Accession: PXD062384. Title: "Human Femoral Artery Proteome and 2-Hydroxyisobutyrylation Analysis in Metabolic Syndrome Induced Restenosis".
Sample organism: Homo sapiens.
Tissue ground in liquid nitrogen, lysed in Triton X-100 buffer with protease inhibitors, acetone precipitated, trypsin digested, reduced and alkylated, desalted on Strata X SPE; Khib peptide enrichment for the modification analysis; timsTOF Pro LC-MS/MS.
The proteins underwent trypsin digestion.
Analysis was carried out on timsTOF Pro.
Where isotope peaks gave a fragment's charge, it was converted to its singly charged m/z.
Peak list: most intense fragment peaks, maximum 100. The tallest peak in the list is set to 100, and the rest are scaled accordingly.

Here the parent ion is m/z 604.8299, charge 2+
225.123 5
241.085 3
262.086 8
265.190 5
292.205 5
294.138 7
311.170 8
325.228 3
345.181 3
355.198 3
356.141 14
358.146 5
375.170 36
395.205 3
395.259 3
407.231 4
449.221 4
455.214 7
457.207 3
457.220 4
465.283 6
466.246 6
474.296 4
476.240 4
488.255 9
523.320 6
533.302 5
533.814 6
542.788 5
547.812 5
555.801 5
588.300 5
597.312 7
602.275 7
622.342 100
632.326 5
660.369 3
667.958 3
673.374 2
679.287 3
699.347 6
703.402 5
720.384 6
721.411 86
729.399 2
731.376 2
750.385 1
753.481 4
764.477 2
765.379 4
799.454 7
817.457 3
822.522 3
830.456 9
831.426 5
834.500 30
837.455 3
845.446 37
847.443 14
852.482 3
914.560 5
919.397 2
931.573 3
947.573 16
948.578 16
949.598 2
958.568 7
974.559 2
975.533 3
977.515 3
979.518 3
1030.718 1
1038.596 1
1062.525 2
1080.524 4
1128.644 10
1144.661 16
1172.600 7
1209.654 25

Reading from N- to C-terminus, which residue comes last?
The residue is lysine (K).

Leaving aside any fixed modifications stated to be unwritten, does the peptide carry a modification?
Yes. Modification entry: oxidation on M1.

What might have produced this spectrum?
  M(ox)NILFLQWK, probability 90%

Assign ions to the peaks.
mz,ion
721.411,y5
375.170,b3
834.500,y6
948.578,y7 M+1
947.573,y7
488.255,b4
311.170,b3-CH4SO
262.086,b2
358.146,b3-NH3
474.296,y7^2+
817.457,y6-NH3
731.376,b6-NH3
1062.525,b8

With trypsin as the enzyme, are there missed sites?
None.

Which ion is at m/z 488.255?
The m/z 488.255 peak is b4, meaning the first 4 residues (MNIL), charge 1+.

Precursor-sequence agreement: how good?
A theoretical m/z of 604.8285 puts the error at +2.4 ppm.

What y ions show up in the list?
y5, y6 and y7.